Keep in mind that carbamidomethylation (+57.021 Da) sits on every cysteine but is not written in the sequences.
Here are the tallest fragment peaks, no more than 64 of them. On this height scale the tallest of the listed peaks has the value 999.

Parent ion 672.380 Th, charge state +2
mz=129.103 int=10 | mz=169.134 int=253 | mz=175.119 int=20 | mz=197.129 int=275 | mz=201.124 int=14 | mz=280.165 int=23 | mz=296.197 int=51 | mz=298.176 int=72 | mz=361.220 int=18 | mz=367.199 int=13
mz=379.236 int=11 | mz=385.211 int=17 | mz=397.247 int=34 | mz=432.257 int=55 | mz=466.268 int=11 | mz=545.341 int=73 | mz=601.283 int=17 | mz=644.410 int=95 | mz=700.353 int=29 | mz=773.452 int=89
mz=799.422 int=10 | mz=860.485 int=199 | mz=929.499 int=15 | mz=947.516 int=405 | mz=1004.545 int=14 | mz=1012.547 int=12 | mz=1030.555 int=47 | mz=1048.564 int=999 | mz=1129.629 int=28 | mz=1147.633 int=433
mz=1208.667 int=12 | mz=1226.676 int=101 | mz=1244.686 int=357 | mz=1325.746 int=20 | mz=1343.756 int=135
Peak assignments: 175.119 [y1 +R], 361.220 [y3 +VS], 432.257 [y4 +A], 545.341 [y5 +I], 644.410 [y6 +V], 773.452 [y7 +E], 860.485 [y8 +S], 947.516 [y9 +S], 1048.564 [y10 +T], 1147.633 [y11 +V], 1244.686 [y12 +P], 197.129 [b2 +VP], 296.197 [b3 +V], 397.247 [b4 +T], 700.353 [b7 +SSE], 799.422 [b8 +V], 929.499 [y9-H2O], 1030.555 [y10-H2O], 1129.629 [y11-H2O], 1226.676 [y12-H2O], 379.236 [b4-H2O], 466.268 [b5-H2O], 169.134 [a2], 1343.756 [prec], 201.124 [int. VT], 280.165 [int. PVT-H2O], 298.176 [int. PVT], 385.211 [int. PVTS], 601.283 [int. PVTSSE]
Matches:
1) VPVTSSEVIAVSR, probability 99%
Molecular formula: C58H102N16O20; Calculated mass: 1342.7456 Da; Backbone bonds with an ion: 11 of 12; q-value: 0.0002; Organism: Trichoplusia ni; Neutral mass: 1342.745 Da

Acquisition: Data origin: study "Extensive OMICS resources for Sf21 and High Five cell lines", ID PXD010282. Species in the dataset: Spodoptera frugiperda and Trichoplusia ni. Experimental condition: strain: High Five; material: cells; extract: tryptic peptides, high pH reversed-phase prefractionated; method: MaxQuant Andromeda peak list, HCD FTMS. Protease: trypsin. Fragment peaks have been charge-reduced to 1+ wherever their charge could be determined.